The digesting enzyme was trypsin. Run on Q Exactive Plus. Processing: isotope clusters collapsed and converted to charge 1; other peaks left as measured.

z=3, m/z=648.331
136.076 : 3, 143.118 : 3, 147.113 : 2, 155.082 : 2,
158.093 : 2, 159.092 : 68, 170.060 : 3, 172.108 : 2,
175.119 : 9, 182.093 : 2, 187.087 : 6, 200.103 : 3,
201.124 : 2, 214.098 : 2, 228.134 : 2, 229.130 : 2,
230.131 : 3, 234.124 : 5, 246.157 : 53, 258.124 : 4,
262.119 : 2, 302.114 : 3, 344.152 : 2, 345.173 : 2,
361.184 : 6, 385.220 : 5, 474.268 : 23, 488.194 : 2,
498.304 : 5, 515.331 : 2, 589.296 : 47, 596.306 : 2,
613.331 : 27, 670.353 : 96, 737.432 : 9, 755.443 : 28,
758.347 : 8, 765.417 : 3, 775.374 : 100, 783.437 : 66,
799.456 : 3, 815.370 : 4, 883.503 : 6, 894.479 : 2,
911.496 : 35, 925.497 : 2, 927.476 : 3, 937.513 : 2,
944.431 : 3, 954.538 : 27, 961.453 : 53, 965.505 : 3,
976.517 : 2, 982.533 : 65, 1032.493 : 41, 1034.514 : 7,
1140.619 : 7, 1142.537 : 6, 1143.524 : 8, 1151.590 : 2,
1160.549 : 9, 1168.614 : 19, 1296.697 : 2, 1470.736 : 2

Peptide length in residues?
It has 16 residues.

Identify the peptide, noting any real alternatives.
RVEIDGIQAWWDLDAR, 0.99

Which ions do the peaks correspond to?
175.119 (y1), 246.157 (y2), 361.184 (y3), 474.268 (y4), 589.296 (y5), 775.374 (y6), 961.453 (y7), 1032.493 (y8), 1160.549 (y9), 385.220 (b3), 498.304 (b4), 613.331 (b5), 670.353 (b6), 783.437 (b7), 911.496 (b8), 982.533 (b9), 1168.614 (b10), 158.093 (y1-NH3), 229.130 (y2-NH3), 758.347 (y6-NH3), 944.431 (y7-NH3), 1142.537 (y9-H2O), 1143.524 (y9-NH3), 596.306 (b5-NH3), 965.505 (b9-NH3), 1151.590 (b10-NH3), 755.443 (a7), 883.503 (a8), 954.538 (a9), 1140.619 (a10), 172.108 (int QA-CO), 200.103 (int QA), 230.131 (int AW-CO), 258.124 (int AW), 302.114 (int WD), 488.194 (int WWD), 159.092 (W immonium)

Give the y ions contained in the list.
y1, y2, y3, y4, y5, y6, y7, y8 and y9.

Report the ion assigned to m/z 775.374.
At m/z 775.374: y6, corresponding to the last 6 residues (WDLDAR), charge 1+.

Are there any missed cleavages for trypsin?
1, C-terminal to R1.